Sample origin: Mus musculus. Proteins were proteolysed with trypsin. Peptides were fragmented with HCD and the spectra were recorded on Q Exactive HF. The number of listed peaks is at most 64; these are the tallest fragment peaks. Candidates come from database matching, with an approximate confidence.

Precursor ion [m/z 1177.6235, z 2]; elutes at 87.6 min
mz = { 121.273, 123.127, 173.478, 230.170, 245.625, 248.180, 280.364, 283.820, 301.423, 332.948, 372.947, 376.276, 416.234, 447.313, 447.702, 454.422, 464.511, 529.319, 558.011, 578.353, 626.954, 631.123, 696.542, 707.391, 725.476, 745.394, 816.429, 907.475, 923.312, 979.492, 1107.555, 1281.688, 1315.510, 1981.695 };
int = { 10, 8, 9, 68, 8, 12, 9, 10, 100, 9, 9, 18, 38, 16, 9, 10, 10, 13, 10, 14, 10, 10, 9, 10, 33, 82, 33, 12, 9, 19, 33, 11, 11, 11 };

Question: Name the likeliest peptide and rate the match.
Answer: [TMT6plex]-GELTDAYQLQVAEEMAK[TMT6plex]
Confidence in the match: 0.99

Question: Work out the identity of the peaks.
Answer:
| m/z | ion |
|---|---|
| 745.394 | b5 |
| 230.170 | whole tag |
| 416.234 | b2 |
| 816.429 | b6 |
| 1107.555 | b8 |
| 979.492 | b7 |
| 376.276 | y1 |
| 447.313 | y2 |
| 578.353 | y3 |
| 529.319 | b3 |
| 907.475 | y6 |
| 707.391 | y4 |

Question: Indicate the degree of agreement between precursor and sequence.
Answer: The calculated m/z is 1177.6193, so the error is +3.5 ppm.